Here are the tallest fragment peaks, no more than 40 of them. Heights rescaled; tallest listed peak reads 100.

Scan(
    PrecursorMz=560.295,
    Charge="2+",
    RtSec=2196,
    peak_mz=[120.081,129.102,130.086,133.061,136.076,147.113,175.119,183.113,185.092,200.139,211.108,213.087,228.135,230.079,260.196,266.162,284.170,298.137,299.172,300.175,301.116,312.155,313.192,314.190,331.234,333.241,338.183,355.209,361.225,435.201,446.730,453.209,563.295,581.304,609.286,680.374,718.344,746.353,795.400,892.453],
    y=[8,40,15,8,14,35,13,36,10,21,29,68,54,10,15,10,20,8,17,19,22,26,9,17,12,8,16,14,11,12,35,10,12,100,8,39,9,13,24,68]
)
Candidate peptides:
  LNPDVPEAHK (confidence 99%)
Formula: C49H78N14O16; Explained intensity: 73%; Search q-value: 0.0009; Protein: Replication protein A subunit (BmRPA1, Q5TLD3); Location: 382-391
Marked peaks: y5 = 581.304, int PD = 213.087, y8 = 892.453, b2 = 228.135, y1-H2O = 129.102, y6 = 680.374, y1 = 147.113, y8²⁺ = 446.730, b2-NH3 = 211.108, int PDV = 312.155, y7 = 795.400, a2 = 200.139, y2 = 284.170, y3-NH3 = 338.183, y1-NH3 = 130.086, y3 = 355.209, y5-H2O = 563.295, int PEAH = 435.201, y2-H2O = 266.162, int PD-CO = 185.092, int PDVPEA = 609.286, int PEA = 298.137

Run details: The sample analysed here came from Bombyx mori. Sample conditions: material: whole animal; time: egg, freshly laid (white); stage: egg. Digested with trypsin. The mass spectrometer used was Orbitrap Exploris 480, with HCD as the fragmentation method.